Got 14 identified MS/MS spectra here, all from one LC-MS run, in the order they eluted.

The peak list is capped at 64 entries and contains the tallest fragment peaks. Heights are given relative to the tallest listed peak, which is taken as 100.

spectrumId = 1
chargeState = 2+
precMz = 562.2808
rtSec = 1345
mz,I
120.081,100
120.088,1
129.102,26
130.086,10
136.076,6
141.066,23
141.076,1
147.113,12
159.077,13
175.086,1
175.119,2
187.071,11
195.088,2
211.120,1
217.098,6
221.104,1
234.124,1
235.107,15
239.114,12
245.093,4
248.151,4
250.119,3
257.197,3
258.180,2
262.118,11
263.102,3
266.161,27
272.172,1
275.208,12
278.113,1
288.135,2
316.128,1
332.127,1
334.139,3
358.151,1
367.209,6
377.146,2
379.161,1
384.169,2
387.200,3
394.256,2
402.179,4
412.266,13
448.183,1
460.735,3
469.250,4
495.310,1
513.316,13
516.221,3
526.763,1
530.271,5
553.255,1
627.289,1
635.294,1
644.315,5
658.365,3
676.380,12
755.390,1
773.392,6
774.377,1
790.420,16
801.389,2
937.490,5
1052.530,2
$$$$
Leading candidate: ADFNYTHKK
Confidence in the match: very strong, 99%
Bonds covered: 8 of 8
Peak labels: 120.081 [immonium F] | 129.102 [y1-H2O] | 130.086 [y1-NH3] | 136.076 [immonium Y] | 147.113 [y1] | 159.077 [a2] | 187.071 [b2] | 211.120 [int. TH-CO] | 221.104 [int. TH-H2O] | 234.124 [int. FN-CO] | 235.107 [int. DF-CO] | 239.114 [int. TH] | 250.119 [int. NY-CO] | 257.197 [y2-H2O] | 258.180 [y2-NH3] | 262.118 [int. FN] | 263.102 [int. DF] | 266.161 [int. HK] | 275.208 [y2] | 278.113 [int. NY] | 316.128 [b3-H2O] | 334.139 [b3] | 367.209 [int. THK] | 377.146 [int. DFN] | 379.161 [int. NYT] | 384.169 [int. YTH-H2O] | 387.200 [y6-NH3²⁺] | 394.256 [y3-H2O] | 402.179 [int. YTH] | 412.266 [y3] | 448.183 [b4] | 460.735 [y7-NH3²⁺] | 469.250 [y7²⁺] | 495.310 [y4-H2O] | 513.316 [y4] | 516.221 [int. NYTH] | 526.763 [y8²⁺] | 530.271 [int. YTHK] | 658.365 [y5-H2O] | 676.380 [y5] | 773.392 [y6-NH3] | 790.420 [y6] | 937.490 [y7] | 1052.530 [y8]

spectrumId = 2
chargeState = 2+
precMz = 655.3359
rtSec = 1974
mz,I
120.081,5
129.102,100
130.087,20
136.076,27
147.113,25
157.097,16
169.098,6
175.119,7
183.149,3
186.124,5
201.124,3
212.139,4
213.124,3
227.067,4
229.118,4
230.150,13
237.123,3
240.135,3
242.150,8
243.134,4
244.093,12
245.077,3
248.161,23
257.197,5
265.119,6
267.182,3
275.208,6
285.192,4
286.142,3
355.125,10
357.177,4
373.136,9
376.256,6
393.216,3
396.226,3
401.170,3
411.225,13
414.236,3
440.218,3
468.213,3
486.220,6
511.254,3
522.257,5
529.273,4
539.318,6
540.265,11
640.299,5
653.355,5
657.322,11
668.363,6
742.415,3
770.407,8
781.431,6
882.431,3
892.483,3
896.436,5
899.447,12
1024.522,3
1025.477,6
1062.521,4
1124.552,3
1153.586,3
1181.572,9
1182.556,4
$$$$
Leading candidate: KGVEDQIEYTK
Confidence in the match: very strong, 99%
Bonds covered: 9 of 10
Peak labels: 129.102 [y1-H2O] | 130.087 [y1-NH3] | 136.076 [immonium Y] | 147.113 [y1] | 157.097 [int. GV] | 169.098 [b2-NH3] | 186.124 [b2] | 201.124 [int. VE-CO] | 227.067 [int. ED-H2O] | 229.118 [int. VE] | 230.150 [y2-H2O] | 237.123 [int. YT-CO] | 242.150 [int. QI] | 243.134 [int. IE] | 244.093 [int. DQ] | 245.077 [int. ED] | 248.161 [y2] | 257.197 [a3] | 265.119 [int. YT] | 267.182 [b3-H2O] | 285.192 [b3] | 286.142 [int. GVE] | 355.125 [int. EDQ-H2O] | 357.177 [int. DQI] | 373.136 [int. EDQ] | 393.216 [y3-H2O] | 396.226 [b4-H2O] | 401.170 [int. GVED] | 411.225 [y3] | 414.236 [b4] | 486.220 [int. EDQI] | 511.254 [b5-H2O] | 522.257 [y4-H2O] | 540.265 [y4] | 640.299 [b6-NH3] | 653.355 [y5] | 657.322 [b6] | 742.415 [a7] | 770.407 [b7] | 882.431 [b8-NH3] | 896.436 [y7] | 899.447 [b8] | 1025.477 [y8] | 1062.521 [b9] | 1124.552 [y9] | 1181.572 [y10]

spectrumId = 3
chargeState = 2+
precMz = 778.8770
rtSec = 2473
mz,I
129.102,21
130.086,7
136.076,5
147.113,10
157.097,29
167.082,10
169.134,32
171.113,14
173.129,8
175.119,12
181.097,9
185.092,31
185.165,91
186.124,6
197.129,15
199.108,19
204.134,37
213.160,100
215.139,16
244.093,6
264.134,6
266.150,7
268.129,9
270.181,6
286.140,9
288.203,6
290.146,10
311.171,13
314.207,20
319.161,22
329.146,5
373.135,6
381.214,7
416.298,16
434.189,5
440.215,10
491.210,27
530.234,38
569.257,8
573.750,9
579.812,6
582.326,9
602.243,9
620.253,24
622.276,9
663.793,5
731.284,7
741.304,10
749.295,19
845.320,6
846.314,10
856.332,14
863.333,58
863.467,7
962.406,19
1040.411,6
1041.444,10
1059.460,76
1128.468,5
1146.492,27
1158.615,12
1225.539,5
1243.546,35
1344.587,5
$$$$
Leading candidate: VLTPSPVNEEGDDGK
Confidence in the match: very strong, 99%
Bonds covered: 13 of 14
Peak labels: 129.102 [y1-H2O] | 130.086 [y1-NH3] | 147.113 [y1] | 157.097 [int. PS-CO] | 167.082 [int. PS-H2O] | 169.134 [int. PV-CO] | 171.113 [int. TP-CO] | 181.097 [int. TP-H2O] | 185.092 [int. PS] | 185.165 [a2] | 186.124 [y2-H2O] | 197.129 [int. PV] | 199.108 [int. TP] | 204.134 [y2] | 213.160 [b2] | 215.139 [int. LT] | 244.093 [int. NE] | 268.129 [int. TPS-H2O] | 286.140 [int. TPS] | 311.171 [int. PVN] | 314.207 [b3] | 319.161 [y3] | 373.135 [int. NEE] | 381.214 [int. PSPV] | 434.189 [y4] | 440.215 [int. PVNE] | 491.210 [y5] | 530.234 [y10²⁺] | 569.257 [int. PVNEE] | 573.750 [y11²⁺] | 602.243 [y6-H2O] | 620.253 [y6] | 622.276 [y12²⁺] | 663.793 [y13-H2O²⁺] | 731.284 [y7-H2O] | 749.295 [y7] | 845.320 [y8-H2O] | 846.314 [y8-NH3] | 863.333 [y8] | 962.406 [y9] | 1041.444 [y10-H2O] | 1059.460 [y10] | 1146.492 [y11] | 1225.539 [y12-H2O] | 1243.546 [y12] | 1344.587 [y13]

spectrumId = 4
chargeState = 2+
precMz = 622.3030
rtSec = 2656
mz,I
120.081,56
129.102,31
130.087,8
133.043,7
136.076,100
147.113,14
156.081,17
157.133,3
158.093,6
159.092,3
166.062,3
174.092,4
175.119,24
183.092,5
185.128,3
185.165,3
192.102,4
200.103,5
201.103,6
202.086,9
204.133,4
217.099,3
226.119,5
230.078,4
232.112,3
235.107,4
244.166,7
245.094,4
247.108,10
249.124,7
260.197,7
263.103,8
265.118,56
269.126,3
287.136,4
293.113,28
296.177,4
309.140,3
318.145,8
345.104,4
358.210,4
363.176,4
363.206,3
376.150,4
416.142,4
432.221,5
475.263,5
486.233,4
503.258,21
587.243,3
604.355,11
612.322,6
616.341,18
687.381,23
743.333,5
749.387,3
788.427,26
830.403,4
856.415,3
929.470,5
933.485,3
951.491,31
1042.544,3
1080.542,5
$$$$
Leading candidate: YEYTAIAQER
Confidence in the match: very strong, 99%
Bonds covered: 8 of 9
Peak labels: 136.076 [immonium Y] | 157.133 [int. AI-CO] | 158.093 [y1-NH3] | 175.119 [y1] | 185.128 [int. AI] | 200.103 [int. AQ] | 265.118 [a2] | 287.136 [y2-NH3] | 293.113 [b2] | 432.221 [y3] | 486.233 [y4-NH3] | 503.258 [y4] | 616.341 [y5] | 687.381 [y6] | 788.427 [y7] | 933.485 [y8-H2O] | 951.491 [y8] | 1080.542 [y9]

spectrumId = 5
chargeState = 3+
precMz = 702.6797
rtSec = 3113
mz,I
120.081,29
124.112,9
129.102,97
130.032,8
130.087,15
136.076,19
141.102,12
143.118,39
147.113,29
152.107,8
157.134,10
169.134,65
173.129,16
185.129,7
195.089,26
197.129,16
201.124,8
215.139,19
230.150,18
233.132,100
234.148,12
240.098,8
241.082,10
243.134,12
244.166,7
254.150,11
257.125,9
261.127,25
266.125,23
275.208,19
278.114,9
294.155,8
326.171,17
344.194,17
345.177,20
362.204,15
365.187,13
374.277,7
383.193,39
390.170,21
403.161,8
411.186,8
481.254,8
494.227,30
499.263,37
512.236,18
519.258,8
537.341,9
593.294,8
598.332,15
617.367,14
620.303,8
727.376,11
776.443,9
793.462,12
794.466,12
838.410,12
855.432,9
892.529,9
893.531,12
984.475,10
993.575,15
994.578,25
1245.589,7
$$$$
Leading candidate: M[+15.9949]IELTKENFEQEVHQSK
Confidence in the match: very strong, 99%
Bonds covered: 11 of 16
Peak labels: 120.081 [immonium F] | 129.102 [y1-H2O] | 130.087 [y1-NH3] | 147.113 [y1] | 197.129 [b2-CH4SO] | 233.132 [a2] | 234.148 [y2] | 261.127 [b2] | 326.171 [b3-CH4SO] | 344.194 [y3-H2O] | 345.177 [y3-NH3] | 362.204 [y3] | 390.170 [b3] | 481.254 [y4-H2O] | 499.263 [y4] | 519.258 [int. KENF] | 598.332 [y5] | 727.376 [y6] | 838.410 [y7-NH3] | 855.432 [y7] | 984.475 [y8] | 1245.589 [y10]

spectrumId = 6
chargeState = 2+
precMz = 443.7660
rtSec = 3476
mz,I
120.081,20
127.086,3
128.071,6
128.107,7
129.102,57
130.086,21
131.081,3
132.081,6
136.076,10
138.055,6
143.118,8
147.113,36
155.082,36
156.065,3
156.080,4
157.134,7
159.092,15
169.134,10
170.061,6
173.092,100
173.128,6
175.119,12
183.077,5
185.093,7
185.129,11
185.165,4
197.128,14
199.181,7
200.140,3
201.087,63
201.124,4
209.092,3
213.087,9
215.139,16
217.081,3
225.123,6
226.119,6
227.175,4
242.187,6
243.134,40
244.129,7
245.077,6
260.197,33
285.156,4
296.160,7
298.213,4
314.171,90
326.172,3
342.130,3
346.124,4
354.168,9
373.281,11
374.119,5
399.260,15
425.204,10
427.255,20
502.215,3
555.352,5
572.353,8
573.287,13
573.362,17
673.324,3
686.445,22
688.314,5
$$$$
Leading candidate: AELEALIK
Confidence in the match: very strong, 98%
Bonds covered: 5 of 7
Peak labels: 129.102 [y1-H2O] | 130.086 [y1-NH3] | 147.113 [y1] | 157.134 [int. AL-CO] | 173.092 [a2] | 183.077 [b2-H2O] | 185.129 [int. AL] | 199.181 [int. LI-CO] | 201.087 [b2] | 215.139 [int. EL-CO] | 225.123 [int. EL-H2O] | 227.175 [int. LI] | 242.187 [y2-H2O] | 243.134 [int. EL] | 260.197 [y2] | 296.160 [b3-H2O] | 298.213 [int. ALI] | 314.171 [b3] | 373.281 [y3] | 425.204 [b4-H2O] | 427.255 [int. LEAL] | 555.352 [y5-H2O] | 573.362 [y5] | 686.445 [y6]

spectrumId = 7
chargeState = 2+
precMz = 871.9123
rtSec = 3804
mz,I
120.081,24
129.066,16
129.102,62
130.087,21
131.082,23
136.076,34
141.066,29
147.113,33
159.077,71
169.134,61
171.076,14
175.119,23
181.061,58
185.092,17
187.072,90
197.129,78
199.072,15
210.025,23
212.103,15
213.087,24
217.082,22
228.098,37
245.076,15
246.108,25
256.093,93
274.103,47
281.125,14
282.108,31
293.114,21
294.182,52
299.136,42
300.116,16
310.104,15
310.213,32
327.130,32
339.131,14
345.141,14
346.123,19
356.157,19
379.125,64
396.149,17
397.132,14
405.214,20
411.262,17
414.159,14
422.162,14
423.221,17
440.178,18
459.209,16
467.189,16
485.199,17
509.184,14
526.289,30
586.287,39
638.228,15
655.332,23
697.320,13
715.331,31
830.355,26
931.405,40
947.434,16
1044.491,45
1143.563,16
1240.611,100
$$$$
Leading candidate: GESASAPVLTDEYEFK
Confidence in the match: very strong, 99%
Bonds covered: 13 of 15
Peak labels: 120.081 [immonium F] | 129.102 [y1-H2O] | 130.087 [y1-NH3] | 136.076 [immonium Y] | 147.113 [y1] | 159.077 [a2] | 169.134 [int. PV-CO] | 187.072 [b2] | 197.129 [int. PV] | 199.072 [int. ES-H2O] | 217.082 [int. ES] | 245.076 [int. DE] | 246.108 [a3] | 256.093 [b3-H2O] | 274.103 [b3] | 293.114 [int. EY] | 294.182 [y2] | 310.213 [int. PVL] | 327.130 [b4-H2O] | 345.141 [b4] | 346.123 [int. TDE] | 405.214 [y3-H2O] | 411.262 [int. PVLT] | 414.159 [b5-H2O] | 423.221 [y3] | 459.209 [int. LTDE] | 485.199 [b6-H2O] | 526.289 [int. PVLTD] | 586.287 [y4] | 655.332 [int. PVLTDE] | 697.320 [y5-H2O] | 715.331 [y5] | 830.355 [y6] | 931.405 [y7] | 1044.491 [y8] | 1143.563 [y9] | 1240.611 [y10]

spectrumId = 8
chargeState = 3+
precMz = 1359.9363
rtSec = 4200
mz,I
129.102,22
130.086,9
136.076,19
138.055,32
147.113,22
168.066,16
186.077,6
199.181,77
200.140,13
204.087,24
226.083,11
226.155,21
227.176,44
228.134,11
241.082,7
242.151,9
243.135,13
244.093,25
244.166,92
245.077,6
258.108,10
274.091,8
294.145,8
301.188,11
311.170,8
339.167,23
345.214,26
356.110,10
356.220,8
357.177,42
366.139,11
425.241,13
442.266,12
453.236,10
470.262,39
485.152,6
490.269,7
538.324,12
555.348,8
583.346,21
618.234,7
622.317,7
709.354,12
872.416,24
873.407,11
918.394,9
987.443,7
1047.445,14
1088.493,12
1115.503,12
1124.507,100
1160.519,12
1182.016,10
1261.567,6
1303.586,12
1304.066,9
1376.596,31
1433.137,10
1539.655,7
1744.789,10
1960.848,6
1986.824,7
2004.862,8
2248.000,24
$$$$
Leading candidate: IIENLQEDEESGDSGVDPYQDREEEITDYSNYTPK
Confidence in the match: very strong, 99%
Bonds covered: 15 of 34
Peak labels: 129.102 [y1-H2O] | 130.086 [y1-NH3] | 136.076 [immonium Y] | 147.113 [y1] | 199.181 [a2] | 200.140 [int. NL-CO] | 226.083 [int. EN-H2O] | 226.155 [y2-H2O] | 227.176 [b2] | 228.134 [int. NL] | 242.151 [int. LQ] | 243.135 [int. IE] | 244.093 [int. EN] | 244.166 [y2] | 245.077 [int. ED] | 258.108 [int. QE] | 339.167 [int. IEN-H2O] | 345.214 [y3] | 356.220 [b3] | 357.177 [int. IEN] | 442.266 [a4] | 453.236 [b4-NH3] | 470.262 [b4] | 490.269 [y4-H2O] | 555.348 [a5] | 583.346 [b5] | 622.317 [y5] | 709.354 [y6] | 872.416 [y7] | 987.443 [y8] | 1088.493 [y9] | 1115.503 [y18-H2O²⁺] | 1124.507 [y18²⁺] | 1182.016 [y19²⁺] | 1303.586 [y22²⁺] | 2248.000 [y18]

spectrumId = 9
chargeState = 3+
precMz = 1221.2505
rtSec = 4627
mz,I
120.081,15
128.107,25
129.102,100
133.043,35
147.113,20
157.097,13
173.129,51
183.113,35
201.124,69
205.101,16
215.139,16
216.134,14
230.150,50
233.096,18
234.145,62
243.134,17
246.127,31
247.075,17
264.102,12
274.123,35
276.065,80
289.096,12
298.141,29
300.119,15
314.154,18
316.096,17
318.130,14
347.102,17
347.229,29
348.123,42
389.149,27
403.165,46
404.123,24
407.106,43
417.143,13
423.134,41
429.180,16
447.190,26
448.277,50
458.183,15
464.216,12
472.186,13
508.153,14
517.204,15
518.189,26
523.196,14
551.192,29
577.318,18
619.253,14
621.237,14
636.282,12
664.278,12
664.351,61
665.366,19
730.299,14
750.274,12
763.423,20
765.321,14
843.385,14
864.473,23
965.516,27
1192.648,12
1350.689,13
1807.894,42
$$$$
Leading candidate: VTMDC[+57.0215]LELGAC[+57.0215]DFITKPSGSESANLTTVSETLSK
Confidence in the match: strong, 90%
Bonds covered: 13 of 33
Peak labels: 120.081 [immonium F] | 129.102 [y1-H2O] | 133.043 [immonium C(cam)] | 147.113 [y1] | 173.129 [a2] | 183.113 [b2-H2O] | 201.124 [b2] | 216.134 [y2-H2O] | 234.145 [y2] | 289.096 [int. GAC[+57.0215]] | 300.119 [int. SET-H2O] | 314.154 [b3-H2O] | 318.130 [int. SET] | 347.102 [int. AC[+57.0215]D] | 347.229 [y3] | 348.123 [int. TMD] | 389.149 [int. DC[+57.0215]L] | 403.165 [int. C[+57.0215]LE] | 404.123 [int. GAC[+57.0215]D] | 407.106 [int. MDC[+57.0215]] | 423.134 [int. C[+57.0215]DF] | 429.180 [b4-H2O] | 447.190 [b4] | 448.277 [y4] | 508.153 [int. TMDC[+57.0215]] | 518.189 [int. DC[+57.0215]LE] | 577.318 [y5] | 664.351 [y6] | 763.423 [y7] | 864.473 [y8] | 965.516 [y9] | 1192.648 [y11] | 1807.894 [y18]

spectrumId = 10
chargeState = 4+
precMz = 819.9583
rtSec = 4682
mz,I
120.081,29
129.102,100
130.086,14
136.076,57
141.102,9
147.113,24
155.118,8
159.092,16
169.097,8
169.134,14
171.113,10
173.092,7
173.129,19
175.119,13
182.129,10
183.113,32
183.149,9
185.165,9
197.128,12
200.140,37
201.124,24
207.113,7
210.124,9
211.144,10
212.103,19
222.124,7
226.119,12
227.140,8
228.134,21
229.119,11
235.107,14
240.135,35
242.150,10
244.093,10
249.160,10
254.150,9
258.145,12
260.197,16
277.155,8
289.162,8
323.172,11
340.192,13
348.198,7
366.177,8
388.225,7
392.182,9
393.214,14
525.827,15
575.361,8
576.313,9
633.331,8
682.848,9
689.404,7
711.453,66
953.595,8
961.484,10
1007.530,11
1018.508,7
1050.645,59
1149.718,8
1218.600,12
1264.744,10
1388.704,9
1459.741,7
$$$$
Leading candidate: EKGSLYEPLHLDILGAYIDVPNKPLIVGGR
Confidence in the match: strong, 90%
Bonds covered: 9 of 29
Peak labels: 136.076 [immonium Y] | 175.119 [y1] | 240.135 [b2-H2O] | 242.150 [int. LGA] | 258.145 [b2] | 289.162 [y3] | 366.177 [int. HLD] | 388.225 [y4] | 392.182 [int. YID] | 525.827 [y10²⁺] | 575.361 [y11²⁺] | 576.313 [int. PLHLD] | 682.848 [b12-H2O²⁺] | 689.404 [int. PLHLDI] | 711.453 [y7] | 953.595 [y9] | 1050.645 [y10] | 1149.718 [y11] | 1264.744 [y12]

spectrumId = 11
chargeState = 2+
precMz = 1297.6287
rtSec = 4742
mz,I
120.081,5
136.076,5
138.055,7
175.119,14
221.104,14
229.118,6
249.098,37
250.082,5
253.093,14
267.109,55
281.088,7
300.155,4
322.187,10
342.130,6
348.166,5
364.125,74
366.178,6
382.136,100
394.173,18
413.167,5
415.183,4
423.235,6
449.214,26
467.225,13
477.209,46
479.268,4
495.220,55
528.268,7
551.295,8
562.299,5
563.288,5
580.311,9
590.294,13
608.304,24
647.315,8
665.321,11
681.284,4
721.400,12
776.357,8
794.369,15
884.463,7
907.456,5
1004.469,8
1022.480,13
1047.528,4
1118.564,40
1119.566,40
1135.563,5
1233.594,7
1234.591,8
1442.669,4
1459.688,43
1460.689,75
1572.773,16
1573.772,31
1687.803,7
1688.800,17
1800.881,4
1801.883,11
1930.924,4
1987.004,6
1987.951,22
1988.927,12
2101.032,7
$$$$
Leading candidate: EHDLLGELDIPEDAYYGIQTFR
Confidence in the match: very strong, 99%
Bonds covered: 18 of 21
Peak labels: 120.081 [immonium F] | 136.076 [immonium Y] | 175.119 [y1] | 229.118 [int. DL] | 249.098 [b2-H2O] | 253.093 [int. HD] | 267.109 [b2] | 300.155 [int. LGE] | 322.187 [y2] | 342.130 [int. PED] | 364.125 [b3-H2O] | 366.178 [int. HDL] | 382.136 [b3] | 413.167 [int. PEDA] | 415.183 [int. GELD] | 423.235 [y3] | 467.225 [a4] | 477.209 [b4-H2O] | 495.220 [b4] | 551.295 [y4] | 580.311 [a5] | 590.294 [b5-H2O] | 608.304 [b5] | 647.315 [b6-H2O] | 665.321 [b6] | 721.400 [y6] | 776.357 [b7-H2O] | 794.369 [b7] | 884.463 [y7] | 907.456 [b8] | 1004.469 [b9-H2O] | 1022.480 [b9] | 1047.528 [y8] | 1118.564 [y9] | 1119.566 [y9 M+1] | 1135.563 [b10] | 1233.594 [y10] | 1234.591 [y10 M+1] | 1442.669 [y12-NH3] | 1459.688 [y12] | 1460.689 [y12 M+1] | 1572.773 [y13] | 1687.803 [y14] | 1800.881 [y15]

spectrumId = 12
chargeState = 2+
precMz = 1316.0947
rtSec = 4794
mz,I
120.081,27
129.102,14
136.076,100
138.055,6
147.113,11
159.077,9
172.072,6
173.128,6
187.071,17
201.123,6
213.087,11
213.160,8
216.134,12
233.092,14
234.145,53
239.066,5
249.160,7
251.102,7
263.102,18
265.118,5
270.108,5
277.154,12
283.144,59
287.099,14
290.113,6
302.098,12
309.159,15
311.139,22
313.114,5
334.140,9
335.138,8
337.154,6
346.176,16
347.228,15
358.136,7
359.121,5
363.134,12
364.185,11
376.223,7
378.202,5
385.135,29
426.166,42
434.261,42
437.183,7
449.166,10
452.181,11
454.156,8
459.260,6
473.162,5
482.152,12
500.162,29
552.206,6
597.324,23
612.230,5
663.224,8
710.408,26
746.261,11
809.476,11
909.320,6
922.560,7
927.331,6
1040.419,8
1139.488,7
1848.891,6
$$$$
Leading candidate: YFDADGNPDGDDYTYLVLYSISK
Confidence in the match: very strong, 99%
Bonds covered: 12 of 22
Peak labels: 120.081 [immonium F] | 129.102 [y1-H2O] | 136.076 [immonium Y] | 147.113 [y1] | 159.077 [int. DA-CO] | 172.072 [int. GN] | 173.128 [int. SI-CO] | 187.071 [int. DA] | 201.123 [int. SI] | 213.087 [int. PD] | 213.160 [int. LV] | 216.134 [y2-H2O] | 233.092 [int. YS-H2O] | 234.145 [y2] | 249.160 [int. YL-CO] | 251.102 [int. YS] | 263.102 [int. FD] | 265.118 [int. YT] | 270.108 [int. PDG] | 277.154 [int. YL] | 283.144 [a2] | 287.099 [int. DGN] | 302.098 [int. DAD] | 311.139 [b2] | 334.140 [int. FDA] | 346.176 [int. LYS-H2O] | 347.228 [y3] | 358.136 [int. ADGN] | 359.121 [int. DADG] | 364.185 [int. LYS] | 376.223 [int. YLV] | 378.202 [int. TYL] | 385.135 [int. PDGD] | 426.166 [b3] | 434.261 [y4] | 449.166 [int. FDAD] | 500.162 [int. PDGDD] | 597.324 [y5] | 612.230 [b5] | 663.224 [int. PDGDDY] | 710.408 [y6] | 809.476 [y7] | 922.560 [y8] | 1848.891 [y16]

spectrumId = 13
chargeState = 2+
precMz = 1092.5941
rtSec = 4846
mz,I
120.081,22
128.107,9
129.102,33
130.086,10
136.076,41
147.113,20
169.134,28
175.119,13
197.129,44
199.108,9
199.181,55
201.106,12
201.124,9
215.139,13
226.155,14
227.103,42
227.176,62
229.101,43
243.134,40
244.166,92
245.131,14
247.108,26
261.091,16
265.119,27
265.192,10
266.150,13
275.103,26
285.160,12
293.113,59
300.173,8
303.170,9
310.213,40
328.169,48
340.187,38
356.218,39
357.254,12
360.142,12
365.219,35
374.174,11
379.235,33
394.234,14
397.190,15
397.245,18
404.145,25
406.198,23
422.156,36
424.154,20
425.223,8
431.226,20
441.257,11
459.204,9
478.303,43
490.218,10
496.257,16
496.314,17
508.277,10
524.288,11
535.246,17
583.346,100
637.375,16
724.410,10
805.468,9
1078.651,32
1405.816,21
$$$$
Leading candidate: LLEYEMPMVPVLSVPEIPK
Confidence in the match: strong, 90%
Bonds covered: 8 of 18
Peak labels: 129.102 [y1-H2O] | 130.086 [y1-NH3] | 136.076 [immonium Y] | 147.113 [y1] | 199.181 [a2] | 226.155 [y2-H2O] | 227.176 [b2] | 244.166 [y2] | 310.213 [int. PVL] | 328.169 [int. PMV] | 340.187 [int. PEI] | 356.218 [b3] | 357.254 [y3] | 360.142 [int. MPM] | 397.245 [int. PVLS] | 404.145 [int. EYE-H2O] | 406.198 [int. LEY] | 422.156 [int. EYE] | 424.154 [int. YEM] | 425.223 [int. PMVP] | 496.314 [int. PVLSV] | 524.288 [int. PMVPV] | 583.346 [y5] | 637.375 [int. PMVPVL] | 1078.651 [y10] | 1405.816 [y13]

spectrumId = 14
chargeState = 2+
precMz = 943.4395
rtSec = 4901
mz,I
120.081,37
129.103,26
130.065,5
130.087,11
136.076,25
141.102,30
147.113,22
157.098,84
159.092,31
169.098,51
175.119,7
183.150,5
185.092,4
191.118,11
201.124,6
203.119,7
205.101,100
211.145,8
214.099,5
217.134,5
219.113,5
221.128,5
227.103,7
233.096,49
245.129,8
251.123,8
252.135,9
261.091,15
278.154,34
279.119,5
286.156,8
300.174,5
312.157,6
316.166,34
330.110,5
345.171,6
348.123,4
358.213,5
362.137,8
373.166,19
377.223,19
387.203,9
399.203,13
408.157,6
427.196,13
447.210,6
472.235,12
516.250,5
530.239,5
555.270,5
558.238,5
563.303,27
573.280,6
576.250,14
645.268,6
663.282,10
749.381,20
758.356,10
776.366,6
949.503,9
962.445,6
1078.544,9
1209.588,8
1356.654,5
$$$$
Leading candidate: TMEPAFMESIWWVMK
Confidence in the match: very strong, 99%
Bonds covered: 11 of 14
Peak labels: 120.081 [immonium F] | 129.103 [y1-H2O] | 130.087 [y1-NH3] | 141.102 [int. PA-CO] | 147.113 [y1] | 159.092 [immonium W] | 169.098 [int. PA] | 191.118 [int. AF-CO] | 201.124 [int. SI] | 205.101 [a2] | 219.113 [int. AF] | 227.103 [int. EP] | 233.096 [b2] | 251.123 [int. FM-CO] | 261.091 [int. ME] | 278.154 [y2] | 279.119 [int. FM] | 286.156 [int. WV] | 300.174 [int. IW] | 316.166 [int. PAF] | 330.110 [int. MES-H2O] | 345.171 [int. WW-CO] | 348.123 [int. MES] | 362.137 [b3] | 373.166 [int. WW] | 377.223 [y3] | 387.203 [int. SIW] | 408.157 [int. FME] | 447.210 [int. PAFM] | 472.235 [int. WWV] | 516.250 [int. ESIW] | 563.303 [y4] | 573.280 [int. SIWW] | 576.250 [int. PAFME] | 663.282 [int. PAFMES] | 749.381 [y5] | 949.503 [y7] | 1078.544 [y8] | 1209.588 [y9] | 1356.654 [y10]

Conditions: Sample source (organism): Treponema denticola ATCC 35405. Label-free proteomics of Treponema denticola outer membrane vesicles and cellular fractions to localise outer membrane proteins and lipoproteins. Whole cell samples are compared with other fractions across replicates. Sample details: strain: ATCC 35405. enzyme=trypsin. The mass spectrometer used was Q Exactive, with HCD as the fragmentation method.